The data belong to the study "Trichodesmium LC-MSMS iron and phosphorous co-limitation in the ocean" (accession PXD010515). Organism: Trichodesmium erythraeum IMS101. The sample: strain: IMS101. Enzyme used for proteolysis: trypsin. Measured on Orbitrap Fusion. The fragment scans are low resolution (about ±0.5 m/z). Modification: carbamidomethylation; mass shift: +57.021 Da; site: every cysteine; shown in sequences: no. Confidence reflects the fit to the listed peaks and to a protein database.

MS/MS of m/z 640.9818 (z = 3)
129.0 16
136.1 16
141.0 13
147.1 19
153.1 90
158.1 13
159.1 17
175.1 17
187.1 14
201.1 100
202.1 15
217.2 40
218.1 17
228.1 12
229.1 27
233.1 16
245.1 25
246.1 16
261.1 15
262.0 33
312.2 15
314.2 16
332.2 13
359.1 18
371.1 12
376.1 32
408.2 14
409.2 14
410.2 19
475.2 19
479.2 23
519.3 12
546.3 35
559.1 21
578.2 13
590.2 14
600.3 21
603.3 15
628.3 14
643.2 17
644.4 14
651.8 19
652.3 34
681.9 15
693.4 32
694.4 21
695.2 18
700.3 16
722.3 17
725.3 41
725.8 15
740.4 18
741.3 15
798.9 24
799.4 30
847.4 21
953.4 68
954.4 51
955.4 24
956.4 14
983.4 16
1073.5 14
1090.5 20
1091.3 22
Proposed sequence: PMPFSTGIHPYFAVNDK (confidence 99%)
Molecular formula: C90H129N21O24S
Mass error: -0.2 ppm
Protein: Aldose 1-epimerase (Tery_3963, Q10XN6)
Residues: 153-169
Organism: Trichodesmium erythraeum
Neutral mass: 1919.924 Da
Interpreted peaks: 147.1 [y1], 262.0 [y2], 376.1 [y3], 475.2 [y4], 546.3 [y5], 693.4 [y6], 953.4 [y8], 1090.5 [y9], 725.3 [y13^2+], 798.9 [y14^2+], 847.4 [y15^2+], 229.1 [b2], 129.0 [y1-18], 245.1 [y2-17], 359.1 [y3-17], 1073.5 [y9-17], 643.2 [b6-18], 201.1 [a2], 136.1 [immonium Y], 954.4 [y8 M+1]